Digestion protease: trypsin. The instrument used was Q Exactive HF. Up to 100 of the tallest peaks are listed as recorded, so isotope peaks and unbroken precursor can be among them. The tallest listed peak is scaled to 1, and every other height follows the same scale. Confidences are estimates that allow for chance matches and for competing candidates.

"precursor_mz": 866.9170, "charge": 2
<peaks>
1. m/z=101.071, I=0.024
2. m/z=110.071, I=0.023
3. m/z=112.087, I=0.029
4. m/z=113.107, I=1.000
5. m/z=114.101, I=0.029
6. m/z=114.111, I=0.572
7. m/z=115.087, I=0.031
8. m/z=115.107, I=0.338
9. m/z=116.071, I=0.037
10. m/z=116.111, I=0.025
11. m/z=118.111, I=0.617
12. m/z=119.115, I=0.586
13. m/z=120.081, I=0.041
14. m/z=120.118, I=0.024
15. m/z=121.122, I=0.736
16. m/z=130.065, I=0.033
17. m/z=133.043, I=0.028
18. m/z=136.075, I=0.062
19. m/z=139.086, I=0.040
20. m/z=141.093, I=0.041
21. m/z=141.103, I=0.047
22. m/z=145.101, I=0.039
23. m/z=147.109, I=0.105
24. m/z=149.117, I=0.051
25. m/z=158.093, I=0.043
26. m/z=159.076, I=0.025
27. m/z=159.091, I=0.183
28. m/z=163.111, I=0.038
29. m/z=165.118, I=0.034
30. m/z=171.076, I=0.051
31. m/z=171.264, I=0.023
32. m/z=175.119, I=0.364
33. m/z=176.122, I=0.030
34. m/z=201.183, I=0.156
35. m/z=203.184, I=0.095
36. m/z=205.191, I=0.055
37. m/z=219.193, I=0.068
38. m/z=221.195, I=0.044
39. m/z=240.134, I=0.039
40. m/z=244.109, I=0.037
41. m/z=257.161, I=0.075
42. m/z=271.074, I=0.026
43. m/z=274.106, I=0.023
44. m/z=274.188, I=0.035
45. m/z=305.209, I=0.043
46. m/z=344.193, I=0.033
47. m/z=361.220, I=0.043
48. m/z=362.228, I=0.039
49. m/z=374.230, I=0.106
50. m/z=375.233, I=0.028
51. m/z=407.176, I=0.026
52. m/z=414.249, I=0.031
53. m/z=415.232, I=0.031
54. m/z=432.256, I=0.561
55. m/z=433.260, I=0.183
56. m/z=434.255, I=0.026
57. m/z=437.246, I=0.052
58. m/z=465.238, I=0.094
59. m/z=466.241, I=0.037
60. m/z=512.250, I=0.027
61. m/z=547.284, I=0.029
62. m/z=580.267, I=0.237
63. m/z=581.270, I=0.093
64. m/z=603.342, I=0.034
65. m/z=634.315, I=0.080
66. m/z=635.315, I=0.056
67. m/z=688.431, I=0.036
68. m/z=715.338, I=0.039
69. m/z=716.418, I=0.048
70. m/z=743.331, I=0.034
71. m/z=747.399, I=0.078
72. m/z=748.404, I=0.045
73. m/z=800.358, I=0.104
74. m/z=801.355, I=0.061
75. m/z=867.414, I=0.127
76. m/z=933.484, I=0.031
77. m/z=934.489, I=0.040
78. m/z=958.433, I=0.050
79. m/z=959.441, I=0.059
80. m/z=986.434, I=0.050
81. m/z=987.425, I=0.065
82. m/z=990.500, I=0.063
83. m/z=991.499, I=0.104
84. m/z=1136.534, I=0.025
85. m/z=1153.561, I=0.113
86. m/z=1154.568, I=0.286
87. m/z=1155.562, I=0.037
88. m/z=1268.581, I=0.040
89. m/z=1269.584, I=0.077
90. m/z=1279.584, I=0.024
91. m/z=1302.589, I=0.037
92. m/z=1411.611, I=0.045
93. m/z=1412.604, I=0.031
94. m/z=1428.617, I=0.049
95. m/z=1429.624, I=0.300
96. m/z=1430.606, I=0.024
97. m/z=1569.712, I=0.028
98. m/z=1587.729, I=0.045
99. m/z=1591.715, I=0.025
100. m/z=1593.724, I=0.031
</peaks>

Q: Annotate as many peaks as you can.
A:
| m/z | ion |
|---|---|
| 175.119 | y1 +R |
| 274.188 | y2 +V |
| 361.220 | y3 +S |
| 432.256 | y4 +A |
| 547.284 | y5 +D |
| 634.315 | y6 +S |
| 747.399 | y7 +L |
| 933.484 | y8 +W |
| 990.500 | y9 +G |
| 1153.561 | y10 +Y |
| 1268.581 | y11 +D |
| 465.238 | b1 +(itraq8)-C(cam) |
| 580.267 | b2 +D |
| 743.331 | b3 +Y |
| 800.358 | b4 +G |
| 986.434 | b5 +W |
| 158.093 | y1-NH3 |
| 257.161 | y2-NH3 |
| 344.193 | y3-NH3 |
| 414.249 | y4-H2O |
| 415.232 | y4-NH3 |
| 1136.534 | y10-NH3 |
| 437.246 | a1 |
| 715.338 | a3 |
| 958.433 | a5 |
| 159.076 | int(AS) |
| 244.109 | int(GW) |
| 112.087 | imm. R-NH3 |
| 133.043 | imm. C(cam) |
| 136.075 | imm. Y |
| 159.091 | imm. W |
| 113.107 | reporter |
| 114.111 | reporter |
| 115.107 | reporter |
| 116.111 | reporter |
| 118.111 | reporter |
| 119.115 | reporter |
| 120.118 | reporter |
| 121.122 | reporter |
| 176.122 | y1 iso1 |
| 433.260 | y4 iso1 |
| 466.241 | b1 iso1 |
| 581.270 | b2 iso1 |
| 635.315 | y6 iso1 |
| 748.404 | y7 iso1 |
| 801.355 | b4 iso1 |
| 959.441 | a5 iso1 |

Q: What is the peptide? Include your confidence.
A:
1. (itraq8)-C(cam)DYGWLSDASVR - high, 99%

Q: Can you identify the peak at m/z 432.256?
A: The peak at m/z 432.256 is y4: the last 4 residues (ASVR), charge 1+.

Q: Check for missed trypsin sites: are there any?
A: No, none.